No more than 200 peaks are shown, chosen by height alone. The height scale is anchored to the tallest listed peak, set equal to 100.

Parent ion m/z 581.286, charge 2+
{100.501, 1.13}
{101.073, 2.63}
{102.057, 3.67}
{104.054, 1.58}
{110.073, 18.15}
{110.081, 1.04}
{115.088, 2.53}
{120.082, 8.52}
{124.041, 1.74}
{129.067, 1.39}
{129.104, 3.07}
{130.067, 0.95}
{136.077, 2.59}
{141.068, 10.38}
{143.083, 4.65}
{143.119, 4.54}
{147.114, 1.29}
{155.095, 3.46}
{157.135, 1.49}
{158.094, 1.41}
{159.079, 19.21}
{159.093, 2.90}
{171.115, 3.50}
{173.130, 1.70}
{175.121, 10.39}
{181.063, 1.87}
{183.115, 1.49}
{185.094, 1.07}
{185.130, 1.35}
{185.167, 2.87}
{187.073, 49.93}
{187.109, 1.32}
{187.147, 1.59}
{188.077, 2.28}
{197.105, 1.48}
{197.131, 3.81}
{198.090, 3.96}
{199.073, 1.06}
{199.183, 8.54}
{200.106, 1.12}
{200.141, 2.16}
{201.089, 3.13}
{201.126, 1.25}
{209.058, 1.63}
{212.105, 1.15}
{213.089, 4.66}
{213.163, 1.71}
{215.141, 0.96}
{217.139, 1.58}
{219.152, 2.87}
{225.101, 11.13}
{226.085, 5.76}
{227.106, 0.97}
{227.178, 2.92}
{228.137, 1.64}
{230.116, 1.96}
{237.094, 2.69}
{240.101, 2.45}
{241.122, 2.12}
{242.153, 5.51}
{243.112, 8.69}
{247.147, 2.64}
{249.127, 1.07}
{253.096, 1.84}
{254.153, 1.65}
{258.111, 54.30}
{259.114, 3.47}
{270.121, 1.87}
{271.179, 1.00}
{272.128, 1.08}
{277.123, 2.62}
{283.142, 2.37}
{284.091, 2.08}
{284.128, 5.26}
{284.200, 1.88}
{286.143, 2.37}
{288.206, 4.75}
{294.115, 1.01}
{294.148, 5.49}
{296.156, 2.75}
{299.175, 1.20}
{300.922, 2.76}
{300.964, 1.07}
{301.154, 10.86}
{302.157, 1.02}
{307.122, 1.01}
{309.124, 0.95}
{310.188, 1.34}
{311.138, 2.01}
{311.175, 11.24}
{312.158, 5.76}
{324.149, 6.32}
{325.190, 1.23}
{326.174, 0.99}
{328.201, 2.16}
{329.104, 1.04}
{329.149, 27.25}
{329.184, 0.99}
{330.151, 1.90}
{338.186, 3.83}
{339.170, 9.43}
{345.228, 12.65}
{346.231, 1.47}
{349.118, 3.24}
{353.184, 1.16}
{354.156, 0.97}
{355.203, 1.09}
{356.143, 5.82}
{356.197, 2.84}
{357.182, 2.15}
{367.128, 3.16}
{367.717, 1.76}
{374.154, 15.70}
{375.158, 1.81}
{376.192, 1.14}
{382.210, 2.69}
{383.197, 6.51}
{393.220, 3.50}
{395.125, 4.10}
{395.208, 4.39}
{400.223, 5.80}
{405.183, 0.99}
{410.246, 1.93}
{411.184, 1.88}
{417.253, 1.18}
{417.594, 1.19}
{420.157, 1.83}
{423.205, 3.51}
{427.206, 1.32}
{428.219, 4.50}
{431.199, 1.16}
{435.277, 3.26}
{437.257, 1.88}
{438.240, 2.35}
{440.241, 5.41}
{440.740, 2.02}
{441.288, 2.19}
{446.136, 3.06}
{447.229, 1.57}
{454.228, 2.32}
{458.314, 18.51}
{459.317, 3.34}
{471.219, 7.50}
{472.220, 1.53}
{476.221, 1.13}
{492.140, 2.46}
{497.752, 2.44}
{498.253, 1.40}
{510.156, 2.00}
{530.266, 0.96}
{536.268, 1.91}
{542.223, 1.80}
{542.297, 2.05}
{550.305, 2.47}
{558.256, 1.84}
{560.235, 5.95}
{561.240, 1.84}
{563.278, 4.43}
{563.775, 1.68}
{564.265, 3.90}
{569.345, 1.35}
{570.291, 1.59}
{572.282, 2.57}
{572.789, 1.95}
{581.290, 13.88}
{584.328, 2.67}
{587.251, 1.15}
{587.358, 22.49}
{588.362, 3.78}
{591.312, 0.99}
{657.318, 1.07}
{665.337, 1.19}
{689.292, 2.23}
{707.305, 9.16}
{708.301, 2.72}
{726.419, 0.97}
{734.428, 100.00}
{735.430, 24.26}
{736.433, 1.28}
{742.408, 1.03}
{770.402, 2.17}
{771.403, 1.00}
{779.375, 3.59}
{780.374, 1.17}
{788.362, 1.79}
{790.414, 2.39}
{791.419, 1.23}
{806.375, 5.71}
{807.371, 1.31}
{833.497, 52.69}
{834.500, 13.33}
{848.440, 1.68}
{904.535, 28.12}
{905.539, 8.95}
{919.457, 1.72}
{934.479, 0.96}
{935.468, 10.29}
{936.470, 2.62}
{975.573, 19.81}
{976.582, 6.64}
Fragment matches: a1 at 101.073, Imm-M at 104.054, Imm-H at 110.073, Imm-F at 120.082, Imm-W at 159.093, b2-H2O at 225.101, b2-NH3 at 226.085, y2 at 237.094, b2 at 243.112, a3 at 328.201, b3-H2O at 338.186, b3-NH3 at 339.170, y5(2+) at 354.156, y3-H2O at 356.143, b3 at 356.197, y3 at 374.154, y3 iso1 at 375.158, b4-H2O at 437.257, b4-NH3 at 438.240, b8-H2O(2+) at 497.752, b8-H2O(2+) iso1 at 498.253, y4-H2O at 542.223, y4 at 560.235, y4 iso1 at 561.240, precursor-H2O(2+) at 572.282, precursor-H2O(2+) iso1 at 572.789, precursor(2+) at 581.290, b5-H2O at 584.328, y5-H2O at 689.292, y5 at 707.305, b6-H2O at 770.402, b6-H2O iso1 at 771.403, y6-H2O at 788.362, y6 at 806.375, y6 iso1 at 807.371, y7 at 919.457
Proposed peptides:
* QNIVFWHSM (near certain, 99%)
Formula: C54H76N14O13S
Monoisotopic mass: 1160.5437 Da
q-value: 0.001
Stretches of unproven order: Q1-N2, S8-M9

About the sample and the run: The sample: material: bacterial cells; medium: meat simulation medium; time: exponential growth phase. For digestion, trypsin was used. Spectra from Q Exactive HF-X, fragmentation method HCD.